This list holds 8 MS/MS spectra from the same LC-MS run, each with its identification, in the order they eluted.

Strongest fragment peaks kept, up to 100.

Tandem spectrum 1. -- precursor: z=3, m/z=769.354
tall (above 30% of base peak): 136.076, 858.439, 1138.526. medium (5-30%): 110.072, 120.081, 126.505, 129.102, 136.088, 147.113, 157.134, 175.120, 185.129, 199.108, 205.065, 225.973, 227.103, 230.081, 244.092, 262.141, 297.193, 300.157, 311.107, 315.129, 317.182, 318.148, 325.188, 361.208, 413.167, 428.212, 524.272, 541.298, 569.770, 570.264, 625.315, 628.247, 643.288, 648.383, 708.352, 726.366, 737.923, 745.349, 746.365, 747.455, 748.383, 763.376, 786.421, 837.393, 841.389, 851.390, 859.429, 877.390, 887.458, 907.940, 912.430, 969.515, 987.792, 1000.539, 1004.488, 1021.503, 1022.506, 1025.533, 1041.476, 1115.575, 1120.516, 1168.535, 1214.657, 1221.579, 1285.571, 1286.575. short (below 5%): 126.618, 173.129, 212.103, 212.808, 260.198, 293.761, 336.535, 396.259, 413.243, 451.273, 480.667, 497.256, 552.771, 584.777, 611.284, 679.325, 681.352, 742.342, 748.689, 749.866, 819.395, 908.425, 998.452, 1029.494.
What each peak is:
* 129.10 = y1-H2O
* 136.08 = immonium Y
* 147.11 = y1
* 157.13 = a2
* 185.13 = b2
* 199.11 = PE-CO internal
* 205.07 = GM(+15.99) internal
* 227.10 = PE internal
* 244.09 = DQ internal
* 262.14 = y2
* 300.16 = b3
* 311.11 = YM(+15.99) internal
* 315.13 = ADQ internal
* 318.15 = LGM(+15.99) internal
* 361.21 = y3
* 413.17 = PEAD internal
* 428.21 = b4
* 524.27 = y4
* 541.30 = b5
* 569.77 = y10++
* 611.28 = y11-CH4SO++
* 625.32 = y5
* 643.29 = y11++
* 708.35 = y6-H2O
* 726.37 = y6
* 745.35 = b7
* 841.39 = y7
* 858.44 = b8
* 912.43 = y8
* 1004.49 = b9-NH3
* 1021.50 = b9
* 1041.48 = y9
* 1120.52 = y10-H2O
* 1138.53 = y10
* 1168.54 = b10
* 1285.57 = y11
* 1286.58 = y11 M+1
Proposed peptide: LADQLGM(+15.99)LYM(+15.99)PEADTTYVDK
Reliability: 99%
Other possibilities: none
Formula: C100H156N22O36S2 | Calculated mass: 2305.0494 Da | Share of listed intensity explained: 62%

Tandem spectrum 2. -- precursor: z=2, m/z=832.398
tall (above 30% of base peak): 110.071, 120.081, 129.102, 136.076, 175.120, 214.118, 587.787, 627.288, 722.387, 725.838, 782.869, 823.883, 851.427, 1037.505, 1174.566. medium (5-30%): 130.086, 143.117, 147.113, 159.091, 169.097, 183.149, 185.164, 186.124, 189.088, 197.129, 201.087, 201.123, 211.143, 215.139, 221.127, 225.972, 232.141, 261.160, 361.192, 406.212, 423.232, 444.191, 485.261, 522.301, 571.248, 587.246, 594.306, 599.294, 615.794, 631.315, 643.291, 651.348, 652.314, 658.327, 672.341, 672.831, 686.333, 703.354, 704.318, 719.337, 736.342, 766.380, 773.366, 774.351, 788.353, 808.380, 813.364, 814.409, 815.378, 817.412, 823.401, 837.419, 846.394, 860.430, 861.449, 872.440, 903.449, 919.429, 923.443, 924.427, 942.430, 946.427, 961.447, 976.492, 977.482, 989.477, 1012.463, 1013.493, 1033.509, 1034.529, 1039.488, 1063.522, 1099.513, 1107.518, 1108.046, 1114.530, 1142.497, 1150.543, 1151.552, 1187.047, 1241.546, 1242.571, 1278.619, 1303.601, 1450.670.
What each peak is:
* 110.07 = immonium H
* 120.08 = immonium F
* 159.09 = immonium W
* 175.12 = y1
* 186.12 = a2
* 201.09 = EA internal
* 201.12 = VT internal
* 214.12 = b2
* 361.19 = b3
* 406.21 = y3-NH3
* 423.23 = y3
* 522.30 = y4
* 587.79 = y9++
* 599.29 = a5
* 627.29 = b5
* 643.29 = y10-H2O++
* 651.35 = y5
* 652.31 = y10++
* 722.39 = y6
* 725.84 = y11++
* 736.34 = b12-H2O++
* 774.35 = y12-NH3++
* 782.87 = y12++
* 813.36 = b6
* 823.40 = parent-H2O++
* 823.88 = parent-NH3++
* 851.43 = y7
* 1037.51 = y8
* 1142.50 = b9
* 1174.57 = y9
* 1241.55 = b10
* 1303.60 = y10
* 1450.67 = y11
Proposed peptide: VNFEHWEAEVTFR
Reliability: 99%
Other possibilities: none
Formula: C77H106N20O22 | Calculated mass: 1662.7791 Da | Share of listed intensity explained: 51%

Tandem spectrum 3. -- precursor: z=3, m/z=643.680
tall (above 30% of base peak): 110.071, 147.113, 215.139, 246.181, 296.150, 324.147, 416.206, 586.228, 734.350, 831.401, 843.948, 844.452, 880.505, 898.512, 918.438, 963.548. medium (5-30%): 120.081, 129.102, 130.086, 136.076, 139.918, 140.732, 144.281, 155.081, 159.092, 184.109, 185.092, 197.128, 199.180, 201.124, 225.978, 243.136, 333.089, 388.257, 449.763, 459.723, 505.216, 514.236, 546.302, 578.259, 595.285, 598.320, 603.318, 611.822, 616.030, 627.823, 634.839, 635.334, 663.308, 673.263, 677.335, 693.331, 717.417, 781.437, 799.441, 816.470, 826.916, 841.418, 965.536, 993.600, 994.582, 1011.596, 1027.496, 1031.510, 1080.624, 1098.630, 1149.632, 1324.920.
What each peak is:
* 120.08 = immonium F
* 129.10 = y1-H2O
* 130.09 = y1-NH3
* 147.11 = y1
* 155.08 = PG internal
* 185.09 = SP internal
* 197.13 = PV internal
* 201.12 = LS internal
* 215.14 = a2
* 243.14 = b2
* 246.18 = y2
* 333.09 = C(+57.02)GD internal
* 416.21 = y8++
* 449.76 = b8++
* 459.72 = y9++
* 578.26 = y5
* 586.23 = PGVC(+57.02)GD internal
* 603.32 = b5
* 677.34 = y6
* 734.35 = y7
* 781.44 = b7-H2O
* 799.44 = b7
* 831.40 = y8
* 843.95 = y16++
* 844.45 = y16++ M+1
* 880.51 = b8-H2O
* 898.51 = b8
* 918.44 = y9
* 993.60 = b9-H2O
* 994.58 = b9-NH3
* 1011.60 = b9
* 1031.51 = y10
* 1080.62 = b10-H2O
* 1098.63 = b10
Proposed peptide: ELGFRPVVLSPGVC(+57.02)GDVK
Reliability: 99%
Other possibilities: none
Formula: C86H141N23O25S | Calculated mass: 1928.0190 Da | Share of listed intensity explained: 64%

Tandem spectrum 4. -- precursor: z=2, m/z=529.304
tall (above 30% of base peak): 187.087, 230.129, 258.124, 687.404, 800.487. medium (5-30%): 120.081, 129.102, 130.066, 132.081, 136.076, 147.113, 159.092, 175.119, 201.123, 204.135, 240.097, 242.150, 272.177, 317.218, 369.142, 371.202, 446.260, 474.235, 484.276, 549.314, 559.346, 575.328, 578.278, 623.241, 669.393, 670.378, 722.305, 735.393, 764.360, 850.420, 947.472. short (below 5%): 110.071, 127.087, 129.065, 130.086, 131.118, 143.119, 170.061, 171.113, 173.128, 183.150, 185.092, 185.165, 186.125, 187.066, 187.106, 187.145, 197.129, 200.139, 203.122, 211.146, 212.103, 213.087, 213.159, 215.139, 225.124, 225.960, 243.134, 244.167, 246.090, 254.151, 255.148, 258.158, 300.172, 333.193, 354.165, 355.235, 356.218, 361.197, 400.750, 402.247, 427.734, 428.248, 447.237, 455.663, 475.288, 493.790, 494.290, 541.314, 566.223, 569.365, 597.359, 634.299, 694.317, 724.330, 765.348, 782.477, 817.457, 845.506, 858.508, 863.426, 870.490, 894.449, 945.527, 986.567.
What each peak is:
* 129.10 = y1-H2O
* 130.09 = y1-NH3
* 143.12 = LG-CO internal
* 147.11 = y1
* 159.09 = immonium W
* 171.11 = LG internal
* 186.13 = y2-H2O
* 187.11 = y2-NH3
* 204.14 = y2
* 215.14 = IE-CO internal
* 225.12 = IE-H2O internal
* 230.13 = a2
* 242.15 = LQ internal
* 243.13 = IE internal
* 258.12 = b2
* 272.18 = WL-CO internal
* 300.17 = WL internal
* 317.22 = y3
* 355.24 = LQI internal
* 356.22 = IEL internal
* 400.75 = y7++
* 428.25 = y4-H2O
* 446.26 = y4
* 484.28 = LQIE internal
* 493.79 = y8++
* 494.29 = y8++ M+1
* 541.31 = WLQI internal
* 559.35 = y5
* 669.39 = y6-H2O
* 670.38 = y6-NH3
* 687.40 = y6
* 782.48 = y7-H2O
* 800.49 = y7
* 986.57 = y8
Proposed peptide: AWLQIELGK
Reliability: 99%
Other possibilities: none
Formula: C50H80N12O13 | Calculated mass: 1056.5968 Da | Share of listed intensity explained: 57%

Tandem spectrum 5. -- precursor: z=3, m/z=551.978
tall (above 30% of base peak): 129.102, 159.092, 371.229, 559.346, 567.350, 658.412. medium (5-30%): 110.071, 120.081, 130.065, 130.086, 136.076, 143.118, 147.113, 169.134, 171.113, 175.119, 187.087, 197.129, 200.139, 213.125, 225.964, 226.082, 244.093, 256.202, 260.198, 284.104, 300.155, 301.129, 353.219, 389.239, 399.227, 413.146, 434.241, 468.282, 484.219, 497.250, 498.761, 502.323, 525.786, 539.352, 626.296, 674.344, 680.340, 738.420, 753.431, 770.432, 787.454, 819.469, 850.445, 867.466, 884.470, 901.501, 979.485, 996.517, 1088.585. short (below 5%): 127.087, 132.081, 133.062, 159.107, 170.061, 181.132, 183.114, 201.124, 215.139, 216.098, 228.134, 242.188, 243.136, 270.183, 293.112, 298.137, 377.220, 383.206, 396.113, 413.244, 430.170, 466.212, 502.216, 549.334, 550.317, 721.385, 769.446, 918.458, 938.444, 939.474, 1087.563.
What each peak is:
* 129.10 = y1-H2O
* 130.09 = y1-NH3
* 143.12 = GL-CO internal
* 147.11 = y1
* 159.09 = immonium W
* 169.13 = PV-CO internal
* 171.11 = GL internal
* 197.13 = PV internal
* 215.14 = LE-CO internal
* 216.10 = NE-CO internal
* 226.08 = NE-H2O internal
* 242.19 = b2
* 243.14 = LE internal
* 244.09 = NE internal
* 260.20 = y2
* 270.18 = VGL internal
* 300.16 = GLE internal
* 301.13 = WN internal
* 353.22 = b3-H2O
* 371.23 = b3
* 377.22 = b6++
* 383.21 = PVW internal
* 389.24 = y3
* 399.23 = EVGL internal
* 430.17 = WNE internal
* 434.24 = b7++
* 468.28 = b4
* 497.25 = PVWN internal
* 498.76 = b8++
* 502.32 = y4
* 539.35 = a5
* 549.33 = b5-H2O
* 559.35 = y5
* 567.35 = b5
* 626.30 = PVWNE internal
* 658.41 = y6
* 753.43 = b6
* 769.45 = y7-H2O
* 770.43 = y7-NH3
* 787.45 = y7
* 850.45 = b7-NH3
* 867.47 = b7
* 884.47 = y8-NH3
* 901.50 = y8
* 979.49 = b8-NH3
* 996.52 = b8
Proposed peptide: KLEPVWNEVGLELK
Reliability: 99%
Other possibilities: none
Formula: C77H124N18O22 | Calculated mass: 1652.9138 Da | Share of listed intensity explained: 75%

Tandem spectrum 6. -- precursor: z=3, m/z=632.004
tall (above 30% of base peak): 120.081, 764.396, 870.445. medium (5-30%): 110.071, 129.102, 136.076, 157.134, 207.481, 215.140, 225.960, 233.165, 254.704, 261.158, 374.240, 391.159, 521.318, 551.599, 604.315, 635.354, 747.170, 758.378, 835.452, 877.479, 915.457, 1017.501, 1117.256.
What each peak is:
* 110.07 = immonium H
* 120.08 = immonium F
* 129.10 = y1-H2O
* 136.08 = immonium Y
* 157.13 = a2
* 261.16 = y3
* 374.24 = y4
* 391.16 = ENF internal
* 521.32 = y5
* 635.35 = y6
* 764.40 = y7
* 870.45 = b8
* 877.48 = y8
* 1017.50 = b9
Proposed peptide: ALGQHSYLFLENFIGGK
Reliability: 90%
Other possibilities: none
Formula: C89H132N22O24 | Calculated mass: 1892.9785 Da | Share of listed intensity explained: 72%

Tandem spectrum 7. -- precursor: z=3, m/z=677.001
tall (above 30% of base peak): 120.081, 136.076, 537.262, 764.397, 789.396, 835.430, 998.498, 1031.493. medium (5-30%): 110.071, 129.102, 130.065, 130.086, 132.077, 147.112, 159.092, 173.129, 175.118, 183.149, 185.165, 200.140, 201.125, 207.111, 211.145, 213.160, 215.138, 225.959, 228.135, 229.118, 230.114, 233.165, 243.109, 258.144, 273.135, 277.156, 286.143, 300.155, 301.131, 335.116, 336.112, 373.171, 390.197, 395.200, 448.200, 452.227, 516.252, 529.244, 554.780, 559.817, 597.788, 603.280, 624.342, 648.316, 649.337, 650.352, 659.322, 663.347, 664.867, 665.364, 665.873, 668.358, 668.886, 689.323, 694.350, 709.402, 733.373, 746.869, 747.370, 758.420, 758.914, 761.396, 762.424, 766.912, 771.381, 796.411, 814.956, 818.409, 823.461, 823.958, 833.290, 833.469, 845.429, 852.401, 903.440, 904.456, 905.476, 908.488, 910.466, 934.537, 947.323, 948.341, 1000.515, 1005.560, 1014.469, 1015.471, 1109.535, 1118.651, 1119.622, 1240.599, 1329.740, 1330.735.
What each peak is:
* 110.07 = immonium H
* 120.08 = immonium F
* 129.10 = y1-H2O
* 130.09 = y1-NH3
* 136.08 = immonium Y
* 147.11 = y1
* 200.14 = IN-CO internal
* 201.13 = LD-CO internal
* 228.14 = IN internal
* 229.12 = LD internal
* 243.11 = NQ internal
* 258.14 = y2-H2O
* 273.14 = a2
* 277.16 = YL internal
* 301.13 = b2
* 373.17 = y3-NH3
* 390.20 = y3
* 395.20 = b6++
* 452.23 = b7++
* 516.25 = b8++
* 529.24 = b4
* 537.26 = y4
* 554.78 = y9-H2O++
* 597.79 = b9++
* 650.35 = y5
* 746.87 = b12++
* 747.37 = y6-NH3
* 761.40 = a6
* 764.40 = y6
* 771.38 = b6-H2O
* 789.40 = b6
* 818.41 = y7-NH3
* 835.43 = y7
* 903.44 = b7
* 998.50 = y8
* 1014.47 = b8-NH3
* 1015.47 = b8-NH3 M+1
* 1031.49 = b8
* 1109.54 = y9-NH3
* 1240.60 = y10
Proposed peptide: HYLDFINQYANLFNEK
Reliability: 99%
Other possibilities: none
Formula: C95H133N23O27 | Calculated mass: 2027.9741 Da | Share of listed intensity explained: 54%

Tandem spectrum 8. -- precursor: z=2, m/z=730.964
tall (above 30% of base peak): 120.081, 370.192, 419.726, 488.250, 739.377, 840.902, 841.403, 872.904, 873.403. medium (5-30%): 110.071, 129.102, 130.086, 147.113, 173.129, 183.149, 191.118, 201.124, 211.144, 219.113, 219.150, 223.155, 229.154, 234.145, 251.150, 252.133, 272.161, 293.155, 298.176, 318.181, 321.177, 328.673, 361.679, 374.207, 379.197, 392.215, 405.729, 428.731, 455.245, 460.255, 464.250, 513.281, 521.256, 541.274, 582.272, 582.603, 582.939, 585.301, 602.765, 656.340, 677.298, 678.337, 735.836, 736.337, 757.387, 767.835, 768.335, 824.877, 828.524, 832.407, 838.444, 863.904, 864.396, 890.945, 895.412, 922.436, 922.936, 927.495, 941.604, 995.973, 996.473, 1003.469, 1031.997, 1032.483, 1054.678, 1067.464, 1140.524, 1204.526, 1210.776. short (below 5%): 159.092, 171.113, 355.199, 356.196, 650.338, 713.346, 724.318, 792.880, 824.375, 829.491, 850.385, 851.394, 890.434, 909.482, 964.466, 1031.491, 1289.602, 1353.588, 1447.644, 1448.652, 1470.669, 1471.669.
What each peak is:
* 110.07 = immonium H
* 129.10 = y1-H2O
* 130.09 = y1-NH3
* 147.11 = y1
* 223.16 = a2
* 251.15 = b2
* 828.52 = y8
* 941.60 = y9
* 1054.68 = y10
* 1210.78 = y12
Proposed peptide: HLGVILPALLSSLK
Reliability: 90%
Other possibilities: none
Formula: C69H121N17O17 | Calculated mass: 1459.9126 Da | Share of listed intensity explained: 7%

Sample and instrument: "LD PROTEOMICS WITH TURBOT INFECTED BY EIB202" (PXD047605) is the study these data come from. Taxonomy: Scophthalmus maximus. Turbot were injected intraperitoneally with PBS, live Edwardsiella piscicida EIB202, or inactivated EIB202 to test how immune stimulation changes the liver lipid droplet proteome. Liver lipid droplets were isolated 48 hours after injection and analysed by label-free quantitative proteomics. Protease for the digest: trypsin. Tandem mass spectra were obtained on Q Exactive HF by means of HCD fragmentation.